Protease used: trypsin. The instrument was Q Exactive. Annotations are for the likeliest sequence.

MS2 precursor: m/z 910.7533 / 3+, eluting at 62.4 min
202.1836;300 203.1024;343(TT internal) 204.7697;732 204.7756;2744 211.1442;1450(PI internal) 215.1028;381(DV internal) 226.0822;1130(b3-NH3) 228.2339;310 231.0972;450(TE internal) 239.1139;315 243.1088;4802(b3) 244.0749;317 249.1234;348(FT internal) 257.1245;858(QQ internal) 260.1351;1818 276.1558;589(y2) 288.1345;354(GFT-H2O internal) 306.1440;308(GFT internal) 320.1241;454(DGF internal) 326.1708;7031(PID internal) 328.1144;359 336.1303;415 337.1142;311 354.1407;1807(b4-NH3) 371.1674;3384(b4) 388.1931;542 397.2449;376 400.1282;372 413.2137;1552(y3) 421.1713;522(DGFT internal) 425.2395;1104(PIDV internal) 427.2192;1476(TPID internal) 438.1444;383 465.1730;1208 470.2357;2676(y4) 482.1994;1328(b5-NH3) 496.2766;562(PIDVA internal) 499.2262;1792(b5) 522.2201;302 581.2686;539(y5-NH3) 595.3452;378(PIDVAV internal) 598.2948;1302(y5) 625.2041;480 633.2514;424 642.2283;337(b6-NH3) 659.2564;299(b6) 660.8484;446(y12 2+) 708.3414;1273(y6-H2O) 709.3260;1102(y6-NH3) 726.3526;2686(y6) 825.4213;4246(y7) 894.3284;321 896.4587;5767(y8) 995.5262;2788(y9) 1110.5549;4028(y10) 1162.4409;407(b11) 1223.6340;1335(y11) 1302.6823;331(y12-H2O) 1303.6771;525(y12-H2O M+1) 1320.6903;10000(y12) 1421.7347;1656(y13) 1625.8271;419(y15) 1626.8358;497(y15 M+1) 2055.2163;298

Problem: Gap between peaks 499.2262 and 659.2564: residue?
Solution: The separation is 160.0302, consistent with cysteine (C) with carbamidomethylation at residue mass 160.0306.

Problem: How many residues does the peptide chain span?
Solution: Number of residues: 25.

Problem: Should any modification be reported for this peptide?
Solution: Yes, it has carbamidomethylation on C6.

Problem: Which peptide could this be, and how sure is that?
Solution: GANQQC[Carbamidomethyl]TTEDGFTPIDVAVQQGHEK
Confidence: secure, 99%

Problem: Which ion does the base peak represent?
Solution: m/z 1320.6903 is y12: the last 12 residues (PIDVAVQQGHEK), charge 1+.

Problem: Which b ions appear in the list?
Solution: b3, b4, b5, b6 and b11.

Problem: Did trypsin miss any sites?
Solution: None.